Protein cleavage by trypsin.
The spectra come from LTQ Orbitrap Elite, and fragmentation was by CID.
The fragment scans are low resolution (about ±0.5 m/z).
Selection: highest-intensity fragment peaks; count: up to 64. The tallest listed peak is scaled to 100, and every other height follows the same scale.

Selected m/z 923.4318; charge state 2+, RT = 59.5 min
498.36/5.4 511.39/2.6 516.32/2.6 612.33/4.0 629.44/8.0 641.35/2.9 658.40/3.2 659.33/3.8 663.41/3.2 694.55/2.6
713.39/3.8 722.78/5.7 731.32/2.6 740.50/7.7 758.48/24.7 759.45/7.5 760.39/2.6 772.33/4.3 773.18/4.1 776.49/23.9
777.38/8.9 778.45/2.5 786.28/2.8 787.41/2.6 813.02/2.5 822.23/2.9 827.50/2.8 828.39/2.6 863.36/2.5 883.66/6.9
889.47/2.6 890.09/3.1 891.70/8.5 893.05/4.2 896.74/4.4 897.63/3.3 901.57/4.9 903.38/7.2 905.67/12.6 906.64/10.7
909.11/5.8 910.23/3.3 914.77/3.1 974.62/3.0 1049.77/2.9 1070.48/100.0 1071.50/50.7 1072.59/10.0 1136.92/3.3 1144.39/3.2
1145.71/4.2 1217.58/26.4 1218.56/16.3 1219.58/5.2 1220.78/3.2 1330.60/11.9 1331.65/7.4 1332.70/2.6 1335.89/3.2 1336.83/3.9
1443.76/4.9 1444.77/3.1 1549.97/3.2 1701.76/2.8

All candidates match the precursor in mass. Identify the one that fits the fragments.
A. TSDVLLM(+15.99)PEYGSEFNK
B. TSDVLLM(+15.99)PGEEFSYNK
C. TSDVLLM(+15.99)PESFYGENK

It is B, TSDVLLM(+15.99)PGEEFSYNK.

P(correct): 99%
Interpreted peaks:
- 511.39: y4
- 658.40: y5
- 787.41: y6
- 1070.48: y9
- 1217.58: y10
- 1330.60: y11
- 1443.76: y12
- 516.32: b5
- 629.44: b6
- 776.49: b7
- 641.35: y5-NH3
- 498.36: b5-H2O
- 758.48: b7-H2O
- 777.38: b7 13C
- 1071.50: y9 13C
- 1218.56: y10 13C
- 1331.65: y11 13C
- 1444.77: y12 13C